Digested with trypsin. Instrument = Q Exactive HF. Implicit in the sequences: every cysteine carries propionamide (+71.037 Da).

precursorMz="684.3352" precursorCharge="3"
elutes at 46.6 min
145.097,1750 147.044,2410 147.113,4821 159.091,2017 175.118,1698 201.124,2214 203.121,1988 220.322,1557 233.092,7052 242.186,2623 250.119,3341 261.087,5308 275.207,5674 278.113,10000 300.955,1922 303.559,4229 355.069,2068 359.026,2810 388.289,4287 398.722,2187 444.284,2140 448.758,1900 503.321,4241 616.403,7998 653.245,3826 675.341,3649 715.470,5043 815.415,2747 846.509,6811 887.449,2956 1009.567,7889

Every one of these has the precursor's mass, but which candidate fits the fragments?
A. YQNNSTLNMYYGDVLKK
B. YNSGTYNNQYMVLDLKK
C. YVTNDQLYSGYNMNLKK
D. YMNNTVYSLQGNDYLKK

YNSGTYNNQYMVLDLKK, labeled B.

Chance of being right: 99%
Peak annotations:
y_1	147.113
y_2	275.207
y_3	388.289
y_4	503.321
y_5	616.403
y_6	715.470
y_7	846.509
y_8	1009.567
y_13(2+)	815.415
y_15(2+)	887.449
b_2	278.113
b_2-NH3	261.087
a_2	250.119
LK internal	242.186